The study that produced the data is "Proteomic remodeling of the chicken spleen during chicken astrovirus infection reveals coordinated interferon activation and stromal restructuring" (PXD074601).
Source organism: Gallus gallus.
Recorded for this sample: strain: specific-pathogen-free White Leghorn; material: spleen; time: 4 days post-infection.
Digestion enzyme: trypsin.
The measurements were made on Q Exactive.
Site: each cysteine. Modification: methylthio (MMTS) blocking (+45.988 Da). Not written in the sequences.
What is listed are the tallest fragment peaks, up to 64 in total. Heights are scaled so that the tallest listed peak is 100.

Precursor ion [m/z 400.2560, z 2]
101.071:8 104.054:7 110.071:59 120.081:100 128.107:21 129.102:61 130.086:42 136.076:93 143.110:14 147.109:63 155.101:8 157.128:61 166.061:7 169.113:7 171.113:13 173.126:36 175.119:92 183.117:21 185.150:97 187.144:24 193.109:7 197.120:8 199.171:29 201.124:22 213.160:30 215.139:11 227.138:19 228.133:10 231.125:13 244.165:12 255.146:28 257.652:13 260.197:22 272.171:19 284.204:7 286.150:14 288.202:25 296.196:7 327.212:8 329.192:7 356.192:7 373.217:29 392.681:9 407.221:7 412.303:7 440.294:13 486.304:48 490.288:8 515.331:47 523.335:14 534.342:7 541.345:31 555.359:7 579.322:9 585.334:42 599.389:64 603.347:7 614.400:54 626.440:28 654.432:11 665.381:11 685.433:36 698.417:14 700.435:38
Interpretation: VTLITPR 0.99
Chemical formula: C36H66N10O10 | Precursor mass error: +1.4 ppm | Matched intensity: 23% | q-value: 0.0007 | Source protein: Tubulin-specific chaperone D (TBCD, Q5ZI87) | Residues: 804-810 | Observed mass: 798.497 Da
Labelled peaks:
a2 173.126
y1 175.119
b2 201.124
y2-NH3 255.146
y2 272.171
b3-H2O 296.196
y3-NH3 356.192
y3 373.217
y4 486.304
y5 599.389
y6 700.435